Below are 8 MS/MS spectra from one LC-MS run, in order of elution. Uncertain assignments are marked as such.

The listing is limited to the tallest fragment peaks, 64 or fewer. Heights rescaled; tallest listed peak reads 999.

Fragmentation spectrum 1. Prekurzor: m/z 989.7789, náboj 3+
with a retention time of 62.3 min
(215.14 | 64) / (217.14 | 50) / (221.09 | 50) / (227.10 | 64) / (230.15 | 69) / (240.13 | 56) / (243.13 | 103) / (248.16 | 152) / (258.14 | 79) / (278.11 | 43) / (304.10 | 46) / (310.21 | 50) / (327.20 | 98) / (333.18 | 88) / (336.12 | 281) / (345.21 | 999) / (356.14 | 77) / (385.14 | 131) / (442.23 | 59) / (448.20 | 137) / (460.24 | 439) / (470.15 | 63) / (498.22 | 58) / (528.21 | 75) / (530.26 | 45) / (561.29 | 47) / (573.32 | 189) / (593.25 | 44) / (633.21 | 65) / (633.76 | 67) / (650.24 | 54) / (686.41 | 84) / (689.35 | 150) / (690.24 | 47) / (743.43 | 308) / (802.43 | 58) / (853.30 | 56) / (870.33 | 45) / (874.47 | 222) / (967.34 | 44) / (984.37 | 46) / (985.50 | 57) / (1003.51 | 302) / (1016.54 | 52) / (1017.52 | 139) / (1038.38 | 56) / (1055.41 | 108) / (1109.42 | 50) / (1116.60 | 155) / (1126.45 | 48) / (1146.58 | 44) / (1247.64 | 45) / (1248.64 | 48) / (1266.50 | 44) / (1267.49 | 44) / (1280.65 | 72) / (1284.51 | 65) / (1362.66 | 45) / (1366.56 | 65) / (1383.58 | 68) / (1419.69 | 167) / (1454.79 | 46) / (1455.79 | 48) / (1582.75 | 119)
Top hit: AGEDNYGYNAATGVYGDMIEMGILDPTK as its M+2 isotope
Probability correct: 99%
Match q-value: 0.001
Protein's organism: Aliivibrio salmonicida
Annotation:
ion	m/z
int(IE-CO)	215.14
int(YG)	221.09
y(2)-H2O	230.15
int(TGV-H2O)	240.13
int(IE)	243.13
y(2)	248.16
int(TGV)	258.14
int(NY)	278.11
int(GDM)	304.10
y(3)-H2O	327.20
int(YGD)	336.12
y(3)	345.21
y(4)-H2O	442.23
y(4)	460.24
b(5)-NH3	470.15
y(5)	573.32
b(6)-NH3	633.21
b(6)	650.24
y(6)	686.41
b(7)-NH3	690.24
y(7)	743.43
b(8)-NH3	853.30
b(8)	870.33
y(8)	874.47
b(9)-NH3	967.34
b(9)	984.37
y(9)-H2O	985.50
y(9)	1003.51
b(10)-NH3	1038.38
b(10)	1055.41
b(11)-NH3	1109.42
y(10)	1116.60
b(11)	1126.45
y(11)	1247.64
y(11) iso1	1248.64
b(13)-H2O	1266.50
b(13)-NH3	1267.49
b(13)	1284.51
y(12)	1362.66
b(14)-NH3	1366.56
b(14)	1383.58
y(13)	1419.69
y(14)	1582.75

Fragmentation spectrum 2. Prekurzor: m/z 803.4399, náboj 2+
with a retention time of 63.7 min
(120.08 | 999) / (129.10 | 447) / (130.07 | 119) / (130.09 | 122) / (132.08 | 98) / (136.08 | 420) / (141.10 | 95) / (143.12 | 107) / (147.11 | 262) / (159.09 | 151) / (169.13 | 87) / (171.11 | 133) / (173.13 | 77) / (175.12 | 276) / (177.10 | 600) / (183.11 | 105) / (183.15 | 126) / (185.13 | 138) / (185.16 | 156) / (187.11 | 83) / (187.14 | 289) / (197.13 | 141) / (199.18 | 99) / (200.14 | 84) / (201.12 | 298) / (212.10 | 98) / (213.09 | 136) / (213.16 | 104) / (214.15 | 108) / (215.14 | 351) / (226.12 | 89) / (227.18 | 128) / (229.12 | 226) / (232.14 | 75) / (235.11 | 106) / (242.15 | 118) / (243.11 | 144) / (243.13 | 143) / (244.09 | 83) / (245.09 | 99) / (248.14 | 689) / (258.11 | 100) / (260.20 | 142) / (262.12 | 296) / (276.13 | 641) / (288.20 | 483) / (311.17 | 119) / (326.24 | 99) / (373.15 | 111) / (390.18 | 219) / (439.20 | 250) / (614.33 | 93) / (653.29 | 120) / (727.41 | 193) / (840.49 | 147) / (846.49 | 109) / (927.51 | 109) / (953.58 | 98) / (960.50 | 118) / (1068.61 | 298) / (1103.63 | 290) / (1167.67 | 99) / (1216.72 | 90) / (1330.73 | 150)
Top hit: [+57.0215]-FAYVDILLNPDIR
Probability correct: 70%
Annotation:
ion	m/z
imm. F	120.08
imm. Y	136.08
y(1)	175.12
a(1)	177.10
int(IL-CO)	199.18
int(DI-CO)	201.12
int(NP)	212.10
int(PD)	213.09
int(IL)	227.18
int(DI)	229.12
int(AY)	235.11
a(2)	248.14
b(2)	276.13
y(2)	288.20
b(3)	439.20
y(5)	614.33
b(5)	653.29
y(6)	727.41
y(7)	840.49
y(8)	953.58
y(9)	1068.61
y(10)	1167.67
y(11)	1330.73

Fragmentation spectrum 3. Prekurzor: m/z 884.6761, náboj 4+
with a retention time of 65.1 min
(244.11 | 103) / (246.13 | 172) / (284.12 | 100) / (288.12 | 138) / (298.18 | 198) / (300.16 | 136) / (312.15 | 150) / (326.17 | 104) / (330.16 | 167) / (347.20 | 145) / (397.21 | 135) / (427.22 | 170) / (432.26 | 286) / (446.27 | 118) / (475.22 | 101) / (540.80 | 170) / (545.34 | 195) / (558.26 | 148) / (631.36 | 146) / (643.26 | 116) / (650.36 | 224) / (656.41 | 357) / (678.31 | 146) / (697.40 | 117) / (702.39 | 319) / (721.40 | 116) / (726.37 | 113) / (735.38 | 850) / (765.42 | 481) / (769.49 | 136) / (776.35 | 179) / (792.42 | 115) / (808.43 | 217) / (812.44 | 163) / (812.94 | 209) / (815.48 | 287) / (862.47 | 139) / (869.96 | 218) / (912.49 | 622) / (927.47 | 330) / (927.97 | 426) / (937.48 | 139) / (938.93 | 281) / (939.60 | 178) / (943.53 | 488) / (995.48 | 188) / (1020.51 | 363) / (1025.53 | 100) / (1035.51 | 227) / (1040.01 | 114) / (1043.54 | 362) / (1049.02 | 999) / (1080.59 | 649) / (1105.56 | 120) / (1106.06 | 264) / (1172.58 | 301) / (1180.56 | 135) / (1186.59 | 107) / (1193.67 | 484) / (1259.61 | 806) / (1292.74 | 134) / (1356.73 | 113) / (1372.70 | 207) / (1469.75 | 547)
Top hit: VETYGQSITDAC[+57.0215]IGWDDTETVLHQLANAVTAR as its M+1 isotope
Probability correct: 98%
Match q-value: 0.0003
Protein's organism: Aliivibrio salmonicida
Annotation:
ion	m/z
int(TDA)	288.12
b(3)-H2O	312.15
b(3)	330.16
y(3)	347.20
y(4)	446.27
b(4)-H2O	475.22
y(10)^2+	540.80
y(6)	631.36
b(6)	678.31
y(13)^2+	697.40
y(7)	702.39
y(15)^2+	812.44
y(15)^2+ iso1	812.94
y(8)	815.48
y(16)^2+	869.96
y(17)^2+	927.47
y(17)^2+ iso1	927.97
y(9)	943.53
y(18)^2+	1020.51
y(19)-H2O^2+	1040.01
y(19)^2+	1049.02
y(10)	1080.59
y(20)^2+	1105.56
y(20)^2+ iso1	1106.06
y(11)	1193.67
y(12)	1292.74

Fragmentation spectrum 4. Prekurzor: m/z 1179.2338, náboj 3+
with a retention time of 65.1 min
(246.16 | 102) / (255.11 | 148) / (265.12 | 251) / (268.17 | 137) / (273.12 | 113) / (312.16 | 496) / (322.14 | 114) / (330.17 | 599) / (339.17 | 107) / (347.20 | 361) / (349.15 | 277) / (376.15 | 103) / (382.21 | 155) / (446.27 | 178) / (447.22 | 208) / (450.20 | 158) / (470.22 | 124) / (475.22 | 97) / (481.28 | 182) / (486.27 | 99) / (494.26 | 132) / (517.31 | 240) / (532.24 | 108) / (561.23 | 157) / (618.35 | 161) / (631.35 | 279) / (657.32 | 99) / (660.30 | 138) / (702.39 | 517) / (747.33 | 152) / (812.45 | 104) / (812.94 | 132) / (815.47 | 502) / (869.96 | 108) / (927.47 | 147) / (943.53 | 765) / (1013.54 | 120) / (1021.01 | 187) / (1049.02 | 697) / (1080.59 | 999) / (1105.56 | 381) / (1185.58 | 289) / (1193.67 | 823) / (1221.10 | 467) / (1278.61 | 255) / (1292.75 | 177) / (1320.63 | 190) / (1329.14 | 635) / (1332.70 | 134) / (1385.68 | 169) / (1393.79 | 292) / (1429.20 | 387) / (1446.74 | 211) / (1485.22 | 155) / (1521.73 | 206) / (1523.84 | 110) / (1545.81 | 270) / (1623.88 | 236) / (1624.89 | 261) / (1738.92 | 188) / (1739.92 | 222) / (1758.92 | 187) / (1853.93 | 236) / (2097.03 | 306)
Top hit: VETYGQSITDAC[+57.0215]IGWDDTETVLHQLANAVTAR as its M+1 isotope
Probability correct: 98%
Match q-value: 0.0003
Protein's organism: Aliivibrio salmonicida
Annotation:
ion	m/z
y(2)	246.16
int(GQS-H2O)	255.11
int(TY)	265.12
int(GQS)	273.12
b(3)-H2O	312.16
int(TYG)	322.14
b(3)	330.17
y(3)	347.20
int(YGQ)	349.15
y(4)	446.27
int(TYGQ)	450.20
b(4)-H2O	475.22
y(5)	517.31
b(5)-H2O	532.24
y(6)	631.35
b(6)-H2O	660.30
y(7)	702.39
b(7)-H2O	747.33
y(15)^2+	812.45
y(15)^2+ iso1	812.94
y(8)	815.47
y(16)^2+	869.96
y(17)^2+	927.47
y(9)	943.53
y(19)^2+	1049.02
y(10)	1080.59
y(20)^2+	1105.56
y(21)^2+	1185.58
y(11)	1193.67
y(22)^2+	1221.10
y(23)^2+	1278.61
y(12)	1292.75
y(24)-NH3^2+	1320.63
y(24)^2+	1329.14
y(25)^2+	1385.68
y(13)	1393.79
y(26)^2+	1429.20
y(28)^2+	1521.73
y(15)	1623.88
y(15) iso1	1624.89
y(16)	1738.92
y(16) iso1	1739.92
y(17)	1853.93
y(19)	2097.03

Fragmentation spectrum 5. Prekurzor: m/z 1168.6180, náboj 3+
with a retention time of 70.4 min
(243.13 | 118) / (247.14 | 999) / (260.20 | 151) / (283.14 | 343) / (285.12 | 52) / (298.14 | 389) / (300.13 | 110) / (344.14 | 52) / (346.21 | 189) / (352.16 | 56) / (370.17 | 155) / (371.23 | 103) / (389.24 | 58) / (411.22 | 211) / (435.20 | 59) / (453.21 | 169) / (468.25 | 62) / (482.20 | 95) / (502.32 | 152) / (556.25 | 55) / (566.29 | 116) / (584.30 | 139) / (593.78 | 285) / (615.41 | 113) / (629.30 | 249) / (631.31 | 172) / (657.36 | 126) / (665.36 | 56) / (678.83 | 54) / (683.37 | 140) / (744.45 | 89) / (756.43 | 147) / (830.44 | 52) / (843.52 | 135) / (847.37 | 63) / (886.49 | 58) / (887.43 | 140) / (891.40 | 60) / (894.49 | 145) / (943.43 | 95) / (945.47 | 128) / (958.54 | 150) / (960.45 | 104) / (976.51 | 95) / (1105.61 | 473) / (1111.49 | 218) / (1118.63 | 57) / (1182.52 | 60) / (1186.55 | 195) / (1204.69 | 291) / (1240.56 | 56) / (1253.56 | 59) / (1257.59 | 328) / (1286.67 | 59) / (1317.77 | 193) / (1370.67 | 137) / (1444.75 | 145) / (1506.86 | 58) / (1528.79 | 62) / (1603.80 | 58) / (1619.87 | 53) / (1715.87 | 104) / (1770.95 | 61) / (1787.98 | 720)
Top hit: FVVPAELGYGAQGNQAIPANSTLVFDVELLEIK as its M+1 isotope
Probability correct: 40%
Other possibilities: FVVPAELGYGAQGN[+0.9840]QAIPANSTLVFDVELLEIK, 35%; FVVPAELGYGAQ[+0.9840]GNQAIPANSTLVFDVELLEIK, 10%; FVVPAELGYGAQGNQ[+0.9840]AIPANSTLVFDVELLEIK, 10%
Deamidation and a 13C precursor both add about 1 Da.
Protein's organism: Aliivibrio salmonicida
Annotation, assuming the first:
ion	m/z
int(EL)	243.13
b(2)	247.14
y(2)	260.20
int(PAN)	283.14
int(PAE)	298.14
int(QGN)	300.13
int(DVE)	344.14
b(3)	346.21
int(PANS)	370.17
y(3)-H2O	371.23
y(3)	389.24
int(PAEL)	411.22
int(PAELG)	468.25
y(4)	502.32
int(PANSTL)	584.30
y(5)	615.41
int(PAELGY)	631.31
y(6)	744.45
b(7)	756.43
y(7)	843.52
y(16)^2+	894.49
y(8)	958.54
b(9)	976.51
y(9)	1105.61
y(10)	1204.69
y(11)	1317.77
y(14)	1619.87
b(17)	1715.87
y(16)-NH3	1770.95
y(16)	1787.98

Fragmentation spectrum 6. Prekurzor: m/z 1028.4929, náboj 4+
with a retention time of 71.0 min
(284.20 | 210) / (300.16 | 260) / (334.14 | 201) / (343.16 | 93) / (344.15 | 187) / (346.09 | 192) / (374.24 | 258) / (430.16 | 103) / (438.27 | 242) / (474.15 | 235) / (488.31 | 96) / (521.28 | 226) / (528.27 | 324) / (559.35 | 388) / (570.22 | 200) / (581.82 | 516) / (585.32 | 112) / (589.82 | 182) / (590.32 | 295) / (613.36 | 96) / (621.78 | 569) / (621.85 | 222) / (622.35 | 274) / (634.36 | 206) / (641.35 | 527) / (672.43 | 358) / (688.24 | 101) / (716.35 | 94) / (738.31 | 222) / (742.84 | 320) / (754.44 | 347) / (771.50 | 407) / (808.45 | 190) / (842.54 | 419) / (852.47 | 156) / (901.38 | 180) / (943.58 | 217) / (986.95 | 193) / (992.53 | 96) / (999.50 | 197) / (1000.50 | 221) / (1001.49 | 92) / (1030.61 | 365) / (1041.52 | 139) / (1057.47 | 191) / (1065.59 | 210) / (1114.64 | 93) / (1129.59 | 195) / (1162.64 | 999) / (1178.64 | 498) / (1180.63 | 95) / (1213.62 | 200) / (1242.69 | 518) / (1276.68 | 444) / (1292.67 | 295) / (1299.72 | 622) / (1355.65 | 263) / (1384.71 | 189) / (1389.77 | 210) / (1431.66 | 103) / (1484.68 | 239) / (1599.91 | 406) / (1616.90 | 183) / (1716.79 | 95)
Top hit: AFDENAEAEIKNVADVQ[+0.9840]DDDMIFDLGPDSTAVLADIIK as its M+2 isotope
Probability correct: 35%
Other possibilities: AFDENAEAEIKNVADVQDDDMIFDLGPDSTAVLADIIK as its M+3 isotope, 25%; AFDEN[+0.9840]AEAEIKNVADVQDDDMIFDLGPDSTAVLADIIK as its M+2 isotope, 15%; AFDENAEAEIKN[+0.9840]VADVQDDDMIFDLGPDSTAVLADIIK as its M+2 isotope, 10%
Deamidation and a 13C precursor both add about 1 Da.
Protein's organism: Aliivibrio salmonicida
Annotation, assuming the first:
ion	m/z
int(AVL)	284.20
int(LAD)	300.16
b(3)	334.14
int(DVQ[+0.9840])	344.15
int(DDD)	346.09
int(DENA)	430.16
y(4)	488.31
y(5)	559.35
y(12)^2+	621.85
y(12)^2+ iso1	622.35
y(13)-H2O^2+	641.35
y(6)	672.43
b(13)^2+	716.35
y(7)	771.50
y(8)	842.54
y(9)	943.58
y(10)	1030.61
y(12)	1242.69
y(13)	1299.72

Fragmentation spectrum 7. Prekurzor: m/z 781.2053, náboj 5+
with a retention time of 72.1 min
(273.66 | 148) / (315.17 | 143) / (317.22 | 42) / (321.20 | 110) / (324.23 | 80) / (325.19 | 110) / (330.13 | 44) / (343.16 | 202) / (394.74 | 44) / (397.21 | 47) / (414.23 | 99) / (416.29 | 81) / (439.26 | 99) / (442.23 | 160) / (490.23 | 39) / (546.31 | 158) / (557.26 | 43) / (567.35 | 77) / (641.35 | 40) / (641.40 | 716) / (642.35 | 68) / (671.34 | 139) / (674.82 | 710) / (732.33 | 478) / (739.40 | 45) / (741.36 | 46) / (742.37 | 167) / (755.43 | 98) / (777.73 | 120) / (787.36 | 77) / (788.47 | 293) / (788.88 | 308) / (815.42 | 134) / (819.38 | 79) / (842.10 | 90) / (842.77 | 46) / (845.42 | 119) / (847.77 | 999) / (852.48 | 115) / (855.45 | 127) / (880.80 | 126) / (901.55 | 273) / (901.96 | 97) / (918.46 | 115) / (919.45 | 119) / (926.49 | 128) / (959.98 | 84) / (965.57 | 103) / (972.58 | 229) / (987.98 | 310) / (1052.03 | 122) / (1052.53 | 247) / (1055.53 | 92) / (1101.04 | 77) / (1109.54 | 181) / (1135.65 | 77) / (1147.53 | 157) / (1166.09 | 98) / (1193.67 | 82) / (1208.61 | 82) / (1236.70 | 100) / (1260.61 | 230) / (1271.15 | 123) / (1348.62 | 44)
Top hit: AGDVVDTFIDNLVPLLDKGDIIIDGGNTNFPDTNRR as its M+2 isotope
Probability correct: 99%
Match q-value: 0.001
Protein's organism: Aliivibrio salmonicida
Annotation:
ion	m/z
y(4)^2+	273.66
a(4)	315.17
int(PLL)	324.23
b(4)	343.16
a(5)	414.23
int(PLLD)	439.26
b(5)	442.23
int(FIDN)	490.23
y(4)	546.31
b(6)	557.26
int(PLLDK)	567.35
y(12)^2+	674.82
y(13)^2+	732.33
y(6)-NH3	741.36
y(21)^3+	777.73
b(8)-H2O	787.36
y(14)^2+	788.88
y(22)^3+	815.42
y(15)^2+	845.42
y(23)^3+	847.77
y(24)^3+	880.80
y(16)^2+	901.96
b(9)	918.46
b(9) iso1	919.45
y(18)^2+	987.98
y(19)^2+	1052.03
y(19)^2+ iso1	1052.53
y(20)-NH3^2+	1101.04
y(20)^2+	1109.54
b(11)	1147.53
y(21)^2+	1166.09
b(12)	1260.61
y(23)^2+	1271.15
y(12)	1348.62

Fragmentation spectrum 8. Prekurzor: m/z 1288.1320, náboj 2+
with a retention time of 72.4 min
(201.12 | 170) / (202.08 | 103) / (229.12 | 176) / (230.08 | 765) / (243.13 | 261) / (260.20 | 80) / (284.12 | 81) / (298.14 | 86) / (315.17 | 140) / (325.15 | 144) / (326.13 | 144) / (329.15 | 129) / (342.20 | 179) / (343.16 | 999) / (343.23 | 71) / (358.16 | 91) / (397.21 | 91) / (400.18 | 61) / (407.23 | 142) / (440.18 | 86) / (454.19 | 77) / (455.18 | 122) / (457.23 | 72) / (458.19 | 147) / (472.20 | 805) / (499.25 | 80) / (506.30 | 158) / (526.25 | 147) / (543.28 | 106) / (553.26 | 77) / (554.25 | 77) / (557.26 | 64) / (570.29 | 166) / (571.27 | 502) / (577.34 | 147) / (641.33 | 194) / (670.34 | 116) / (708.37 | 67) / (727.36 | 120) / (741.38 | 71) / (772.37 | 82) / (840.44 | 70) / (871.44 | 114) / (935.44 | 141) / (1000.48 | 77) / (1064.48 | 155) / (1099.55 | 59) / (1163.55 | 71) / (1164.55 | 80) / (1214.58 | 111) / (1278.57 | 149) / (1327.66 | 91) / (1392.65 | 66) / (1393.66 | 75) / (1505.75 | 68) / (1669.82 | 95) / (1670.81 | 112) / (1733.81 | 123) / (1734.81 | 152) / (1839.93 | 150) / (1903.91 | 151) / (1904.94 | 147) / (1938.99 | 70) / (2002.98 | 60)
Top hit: NDIEVVGINDLIDVEYMAYM[+15.9949]LK as its M+2 isotope
Probability correct: 99%
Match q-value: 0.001
Protein's organism: Aliivibrio salmonicida
Annotation:
ion	m/z
int(DI-CO)	201.12
a(2)	202.08
int(DI)	229.12
b(2)	230.08
int(IE)	243.13
y(2)	260.20
a(3)	315.17
b(3)-H2O	325.15
b(3)-NH3	326.13
int(IEV)	342.20
b(3)	343.16
y(3)-CH4SO	343.23
int(DIE)	358.16
int(GIND)	400.18
y(3)	407.23
b(4)-H2O	454.19
b(4)-NH3	455.18
int(DIEV)	457.23
b(4)	472.20
y(4)-CH4SO	506.30
a(5)	543.28
b(5)-H2O	553.26
b(5)-NH3	554.25
y(4)	570.29
b(5)	571.27
y(5)-CH4SO	577.34
y(5)	641.33
b(6)	670.34
y(6)-CH4SO	708.37
b(7)	727.36
y(6)	772.37
b(8)	840.44
y(7)-CH4SO	871.44
y(7)	935.44
y(8)-CH4SO	1000.48
y(8)	1064.48
y(9)-CH4SO	1099.55
y(9)	1163.55
y(9) iso1	1164.55
y(10)-CH4SO	1214.58
y(10)	1278.57
y(11)-CH4SO	1327.66
y(14)-CH4SO	1669.82
y(14)-CH4SO iso1	1670.81
y(14)	1733.81
y(14) iso1	1734.81
y(16)-CH4SO	1839.93
y(16)	1903.91
y(17)-CH4SO	1938.99
y(17)	2002.98

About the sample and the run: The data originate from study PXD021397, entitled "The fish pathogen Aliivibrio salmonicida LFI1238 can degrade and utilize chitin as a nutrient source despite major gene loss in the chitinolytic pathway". The sample derives from Aliivibrio salmonicida LFI1238. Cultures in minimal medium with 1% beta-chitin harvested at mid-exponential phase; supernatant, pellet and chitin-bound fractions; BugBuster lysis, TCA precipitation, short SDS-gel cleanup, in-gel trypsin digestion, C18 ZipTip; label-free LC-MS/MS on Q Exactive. Digestion enzyme: trypsin. Precursors were fragmented using HCD; instrument: Q Exactive.